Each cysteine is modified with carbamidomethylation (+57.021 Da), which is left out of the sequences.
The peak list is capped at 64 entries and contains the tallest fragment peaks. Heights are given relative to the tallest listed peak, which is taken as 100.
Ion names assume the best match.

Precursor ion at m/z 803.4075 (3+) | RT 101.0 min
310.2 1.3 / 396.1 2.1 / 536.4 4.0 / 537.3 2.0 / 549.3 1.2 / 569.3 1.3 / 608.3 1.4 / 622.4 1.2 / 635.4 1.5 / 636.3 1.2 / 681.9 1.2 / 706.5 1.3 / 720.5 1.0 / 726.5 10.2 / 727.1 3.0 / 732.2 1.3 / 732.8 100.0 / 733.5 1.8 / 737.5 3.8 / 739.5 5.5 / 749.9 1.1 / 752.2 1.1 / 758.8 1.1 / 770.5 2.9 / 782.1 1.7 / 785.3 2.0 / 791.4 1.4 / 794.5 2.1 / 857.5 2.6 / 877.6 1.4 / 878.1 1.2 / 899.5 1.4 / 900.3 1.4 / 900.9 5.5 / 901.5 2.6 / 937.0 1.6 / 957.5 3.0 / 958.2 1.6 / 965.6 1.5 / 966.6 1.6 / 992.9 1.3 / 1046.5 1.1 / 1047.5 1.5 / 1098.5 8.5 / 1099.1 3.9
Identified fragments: y21³⁺ 732.8 | y21²⁺ 1098.5 | y17²⁺ 900.9 | y18²⁺ 957.5 | y16²⁺ 857.5
ID: LVPNALSDPNDFGSLADLHGISR
Posterior probability: 90%
Other contenders: none close
Modifications: none
Formula: C105H166N30O35
Precursor mass error: -5.2 ppm
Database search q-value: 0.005
Protein's organism: Prymnesium parvum
Observed mass: 2407.201 Da

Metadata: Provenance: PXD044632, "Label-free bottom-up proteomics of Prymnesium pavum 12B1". Organism(s): Prymnesium parvum. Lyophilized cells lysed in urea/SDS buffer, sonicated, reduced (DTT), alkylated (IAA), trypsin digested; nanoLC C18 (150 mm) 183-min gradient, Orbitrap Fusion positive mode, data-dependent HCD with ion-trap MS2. Recorded for this sample: strain: 12B1; material: lyophilized cell pellet; extract: tryptic peptides (urea/SDS lysate). Protease used: trypsin. These are CID spectra acquired on Orbitrap Fusion. Fragment m/z values are accurate only to about 0.5.